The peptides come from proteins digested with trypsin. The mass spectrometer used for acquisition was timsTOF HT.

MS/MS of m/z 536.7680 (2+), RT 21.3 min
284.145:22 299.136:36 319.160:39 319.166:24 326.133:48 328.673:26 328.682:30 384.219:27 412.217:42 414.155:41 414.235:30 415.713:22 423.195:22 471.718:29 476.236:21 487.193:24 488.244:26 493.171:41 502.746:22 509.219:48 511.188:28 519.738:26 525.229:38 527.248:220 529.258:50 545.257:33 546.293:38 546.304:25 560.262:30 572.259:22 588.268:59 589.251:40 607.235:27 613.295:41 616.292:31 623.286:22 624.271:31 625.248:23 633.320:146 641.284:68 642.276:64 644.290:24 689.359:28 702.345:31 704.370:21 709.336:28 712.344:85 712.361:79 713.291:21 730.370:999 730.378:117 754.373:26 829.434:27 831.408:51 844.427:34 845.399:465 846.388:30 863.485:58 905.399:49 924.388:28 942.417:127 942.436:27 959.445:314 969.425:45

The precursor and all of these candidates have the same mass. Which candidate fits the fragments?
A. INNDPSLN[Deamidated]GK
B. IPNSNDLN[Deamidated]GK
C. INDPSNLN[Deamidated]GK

C, peptide INDPSNLN[Deamidated]GK. b and y ions matched to peaks: 6 for A, 5 for B and 10 for C.

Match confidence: 0.95
Ions assigned: 299.136: internal PSN; 319.160: y3; 326.133: b3-NH3; 412.217: internal PSNL; 414.235: y4-H2O; 423.195: y8 2+; 471.718: y9-NH3 2+; 527.248: b5; 529.258: y5-NH3; 546.293: y5; 613.295: a6; 616.292: y6-NH3; 623.286: b6-H2O; 624.271: b6-NH3; 633.320: y6; 641.284: b6; 712.361: y7-H2O; 730.370: y7; 754.373: b7; 845.399: y8; 942.417: y9-NH3; 959.445: y9